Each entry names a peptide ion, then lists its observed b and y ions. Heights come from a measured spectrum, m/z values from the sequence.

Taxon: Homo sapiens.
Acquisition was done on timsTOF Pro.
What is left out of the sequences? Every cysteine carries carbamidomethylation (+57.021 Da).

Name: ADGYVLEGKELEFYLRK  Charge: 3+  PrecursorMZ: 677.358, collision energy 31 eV
<peaks>
    484.782=39 = y7++
    506.225=37 = b5
    579.361=49 = y4
    641.861=68 = y10++
    706.383=49 = y11++
    726.430=40 = y5
    762.925=62 = y12++
    812.459=100 = y13++
    922.501=40 = y15++
    942.481=50 = b16++
    980.015=29 = y16++
    1282.715=26 = y10
</peaks>

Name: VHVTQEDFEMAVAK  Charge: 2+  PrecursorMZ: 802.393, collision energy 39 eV
<peaks>
    218.150=77 = y2
    237.135=86 = b2
    317.218=17 = y3
    336.203=100 = b3
    388.255=64 = y4
    437.251=67 = b4
    519.296=62 = y5
    565.309=38 = b5
    648.339=30 = y6
    694.352=9 = b6
    809.379=33 = b7
    910.434=23 = y8
    956.447=38 = b8
    1039.476=38 = y9
    1085.490=27 = b9
    1167.535=58 = y10
    1216.530=9 = b10
    1268.583=53 = y11
    1287.567=18 = b11
    1367.651=62 = y12
    1386.636=20 = b12
    1457.673=8 = b13
</peaks>

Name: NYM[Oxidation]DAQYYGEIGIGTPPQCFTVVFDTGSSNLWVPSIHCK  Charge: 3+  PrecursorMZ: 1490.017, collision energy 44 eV
<peaks>
    741.371=16 = y6
    840.440=30 = y7
    902.335=29 = b7
    1388.665=64 = y24++
    1552.752=17 = y28++
    1609.294=100 = y29++
    1673.815=39 = y30++
    1692.721=57 = b15
</peaks>